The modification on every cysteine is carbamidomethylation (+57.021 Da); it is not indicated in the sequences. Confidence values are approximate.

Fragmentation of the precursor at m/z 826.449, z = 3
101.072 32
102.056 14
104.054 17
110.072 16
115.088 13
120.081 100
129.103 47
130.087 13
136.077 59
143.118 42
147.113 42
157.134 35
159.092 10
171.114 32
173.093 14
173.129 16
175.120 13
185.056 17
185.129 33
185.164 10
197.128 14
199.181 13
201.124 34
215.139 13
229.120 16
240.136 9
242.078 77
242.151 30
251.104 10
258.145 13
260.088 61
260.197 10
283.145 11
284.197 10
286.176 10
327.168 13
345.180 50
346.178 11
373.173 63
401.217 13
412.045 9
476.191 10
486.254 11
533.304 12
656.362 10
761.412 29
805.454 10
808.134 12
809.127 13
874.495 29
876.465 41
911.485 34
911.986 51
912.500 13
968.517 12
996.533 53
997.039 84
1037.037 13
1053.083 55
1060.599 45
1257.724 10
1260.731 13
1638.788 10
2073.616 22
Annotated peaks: 147.113 (y1), 533.304 (y4), 761.412 (y6), 874.495 (y7), 1060.599 (y9), 1260.731 (y11), 911.485 (y16++), 996.533 (y18++), 1053.083 (y19++), 260.088 (b3), 373.173 (b4), 486.254 (b5), 656.362 (b7), 129.103 (y1-H2O), 130.087 (y1-NH3), 185.056 (b2-H2O), 242.078 (b3-H2O), 345.180 (a4), 143.118 (internal GI-CO), 157.134 (internal LA-CO), 171.114 (internal GI), 173.129 (internal SI-CO), 185.129 (internal LA), 201.124 (internal SI), 229.120 (internal LD), 240.136 (internal SGI-H2O), 242.151 (internal GLA), 258.145 (internal SGI), 284.197 (internal GIL), 102.056 (immonium E), 120.081 (immonium F), 911.986 (y16++ isotope), 997.039 (y18++ isotope)
Sequences that fit:
1. DSGILGLALDDFSISVLDIETRK 0.90
Bonds covered: 10 of 22
Protein: WD repeat-containing protein 36 (WDR36, Q8NI36)
Residues: 535-557
Taxon: Homo sapiens

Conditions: Organism: Homo sapiens. Sample details: material: cell line; clinical group: cervical cancer; strain: ME180C13. Proteolysis was carried out with trypsin. Ion dissociation was performed by HCD.